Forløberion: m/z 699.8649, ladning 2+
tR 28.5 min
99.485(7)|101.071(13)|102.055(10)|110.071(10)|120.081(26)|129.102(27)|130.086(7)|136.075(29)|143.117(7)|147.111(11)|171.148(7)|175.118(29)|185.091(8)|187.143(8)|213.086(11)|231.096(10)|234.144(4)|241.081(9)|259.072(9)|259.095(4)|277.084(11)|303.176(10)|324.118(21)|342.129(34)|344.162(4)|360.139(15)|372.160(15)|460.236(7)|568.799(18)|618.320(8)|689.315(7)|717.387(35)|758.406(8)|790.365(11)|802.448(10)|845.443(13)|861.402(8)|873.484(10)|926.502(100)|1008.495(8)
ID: EETIPATSPQAVR
Est. probability: 90%
Competing matches: -
Modifications: none
Molecular formula: C59H99N17O22
Monoisotopic mass: 1397.7151 Da
Share of listed intensity explained: 39%
Backbone bonds with an ion: 5 of 12
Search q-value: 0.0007
Observed mass: 1397.715 Da
Order not fixed by the main ion series: P5-A6, T7-V12
Explained peaks:
99.485(7) = ?|101.071(13) = imm(Q)|102.055(10) = a1|110.071(10) = ?|120.081(26) = ?|129.102(27) = ?|130.086(7) = ?|136.075(29) = ?|143.117(7) = ?|147.111(11) = ?|171.148(7) = ?|175.118(29) = y1|185.091(8) = ?|187.143(8) = ?|213.086(11) = ?|231.096(10) = a2|234.144(4) = ?|241.081(9) = b2-18|259.072(9) = ?|259.095(4) = b2|277.084(11) = ?|303.176(10) = ?|324.118(21) = ?|342.129(34) = b3-18|344.162(4) = ?|360.139(15) = b3|372.160(15) = ?|460.236(7) = ?|568.799(18) = ?|618.320(8) = ?|689.315(7) = ?|717.387(35) = ?|758.406(8) = y7|790.365(11) = ?|802.448(10) = ?|845.443(13) = ?|861.402(8) = ?|873.484(10) = ?|926.502(100) = y9|1008.495(8) = ?

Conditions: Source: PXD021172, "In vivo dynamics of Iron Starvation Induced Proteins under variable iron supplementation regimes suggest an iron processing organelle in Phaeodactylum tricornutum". The sample analysed here came from Phaeodactylum tricornutum. Experimental condition: material: cells. Enzymatic digestion was performed using trypsin. Instrument: Q Exactive Plus.